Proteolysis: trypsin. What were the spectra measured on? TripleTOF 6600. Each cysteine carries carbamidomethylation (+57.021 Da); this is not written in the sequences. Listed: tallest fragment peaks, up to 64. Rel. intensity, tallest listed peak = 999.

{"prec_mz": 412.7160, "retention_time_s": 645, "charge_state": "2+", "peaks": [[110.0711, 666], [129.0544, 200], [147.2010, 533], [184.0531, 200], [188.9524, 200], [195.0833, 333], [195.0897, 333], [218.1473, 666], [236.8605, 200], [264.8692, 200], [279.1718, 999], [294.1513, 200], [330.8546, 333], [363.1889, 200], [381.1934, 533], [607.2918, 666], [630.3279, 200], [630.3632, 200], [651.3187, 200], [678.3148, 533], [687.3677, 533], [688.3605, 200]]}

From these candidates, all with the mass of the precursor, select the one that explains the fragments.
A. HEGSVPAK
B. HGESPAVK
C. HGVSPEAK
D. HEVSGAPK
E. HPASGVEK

Best fit: C

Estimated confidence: 0.99
Peak assignments:
  110.0711 imm(H)
  195.0897 b2+
  218.1473 y2+
  294.1513 b3+
  363.1889 b4-H2O+
  381.1934 b4+
  607.2918 b6+
  630.3632 y6+
  678.3148 b7+
  687.3677 y7+
  688.3605 y7+ iso1